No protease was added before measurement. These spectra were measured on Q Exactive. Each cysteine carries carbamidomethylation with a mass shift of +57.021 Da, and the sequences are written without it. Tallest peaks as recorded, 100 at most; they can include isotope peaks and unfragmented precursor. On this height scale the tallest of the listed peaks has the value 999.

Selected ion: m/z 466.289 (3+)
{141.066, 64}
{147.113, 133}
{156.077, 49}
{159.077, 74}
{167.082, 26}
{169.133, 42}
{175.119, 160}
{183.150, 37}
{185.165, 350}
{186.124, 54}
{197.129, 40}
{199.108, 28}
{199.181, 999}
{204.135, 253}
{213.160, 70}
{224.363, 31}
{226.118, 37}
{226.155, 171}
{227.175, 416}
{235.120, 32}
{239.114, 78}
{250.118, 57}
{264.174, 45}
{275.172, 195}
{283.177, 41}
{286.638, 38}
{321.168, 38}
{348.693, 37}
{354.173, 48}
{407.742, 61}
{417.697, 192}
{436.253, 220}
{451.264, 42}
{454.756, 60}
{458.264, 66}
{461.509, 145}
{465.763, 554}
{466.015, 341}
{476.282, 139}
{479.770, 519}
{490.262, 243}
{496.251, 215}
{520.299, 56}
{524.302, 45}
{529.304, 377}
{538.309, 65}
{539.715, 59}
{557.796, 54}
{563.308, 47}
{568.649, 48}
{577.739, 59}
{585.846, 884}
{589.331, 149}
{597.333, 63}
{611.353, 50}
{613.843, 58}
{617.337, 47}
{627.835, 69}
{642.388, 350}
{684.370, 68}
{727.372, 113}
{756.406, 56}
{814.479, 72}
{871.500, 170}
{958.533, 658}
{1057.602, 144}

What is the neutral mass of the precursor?
1395.845 Da. Working: subtract the proton mass 1.00728 from the m/z, then multiply by 3.

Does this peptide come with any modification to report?
No.

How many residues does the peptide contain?
14 residues long.

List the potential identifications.
- ILLVSGPKVSQAGK (prob. 99%)

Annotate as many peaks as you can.
147.113 y1, 185.165 int LV-CO, 186.124 y2-H2O, 199.181 a2, 204.135 y2, 213.160 int LV, 226.155 int PK, 227.175 b2, 275.172 y3, 283.177 int GPK, 407.742 y8++, 436.253 y9++, 479.770 y10++, 490.262 y5, 520.299 y11-H2O++, 529.304 y11++, 585.846 y12++, 589.331 y6, 611.353 int PKVSQA, 642.388 y13++, 814.479 y8, 871.500 y9, 958.533 y10, 1057.602 y11

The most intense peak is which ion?
The peak at m/z 199.181 is assigned to a2, which represents the first 2 residues (IL), charge 1+, minus CO.

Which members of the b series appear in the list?
b2.

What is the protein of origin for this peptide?
Sialic acid-binding Ig-like lectin 5 (Siglec5, Q920G3, Mus musculus), residues 417 to 430.